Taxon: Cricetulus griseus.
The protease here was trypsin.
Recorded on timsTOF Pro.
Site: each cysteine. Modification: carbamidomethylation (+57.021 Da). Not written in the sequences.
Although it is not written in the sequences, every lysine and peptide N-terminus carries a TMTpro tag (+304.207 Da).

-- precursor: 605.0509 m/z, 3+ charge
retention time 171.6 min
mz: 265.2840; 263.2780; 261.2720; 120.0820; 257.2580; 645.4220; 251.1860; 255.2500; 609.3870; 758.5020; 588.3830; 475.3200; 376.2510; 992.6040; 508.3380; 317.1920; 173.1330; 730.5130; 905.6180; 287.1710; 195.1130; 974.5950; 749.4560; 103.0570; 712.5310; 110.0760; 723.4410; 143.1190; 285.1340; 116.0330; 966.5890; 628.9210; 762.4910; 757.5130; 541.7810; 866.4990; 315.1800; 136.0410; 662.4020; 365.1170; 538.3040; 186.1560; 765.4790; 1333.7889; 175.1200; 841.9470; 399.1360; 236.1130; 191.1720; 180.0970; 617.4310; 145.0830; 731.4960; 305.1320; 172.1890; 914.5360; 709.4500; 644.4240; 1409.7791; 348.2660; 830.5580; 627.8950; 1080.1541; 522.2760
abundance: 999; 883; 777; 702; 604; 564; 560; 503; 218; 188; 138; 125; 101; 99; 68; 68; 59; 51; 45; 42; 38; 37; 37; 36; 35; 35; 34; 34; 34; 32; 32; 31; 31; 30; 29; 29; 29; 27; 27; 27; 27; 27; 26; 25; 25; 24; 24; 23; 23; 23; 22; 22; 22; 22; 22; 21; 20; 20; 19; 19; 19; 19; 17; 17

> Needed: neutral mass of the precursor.
A neutral mass of 1812.131 Da follows from (m/z − 1.00728) × 3.

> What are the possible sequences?
AVLGIFSLVTGK
Probability: 0.99

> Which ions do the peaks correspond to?
120.08: imm(F)
645.42: b4
609.39: y3
758.50: b5
475.32: b2
376.25: b1
992.60: b7
508.34: y2
730.51: a5
974.60: b7-H2O
617.43: a4

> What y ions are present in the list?
y2 and y3.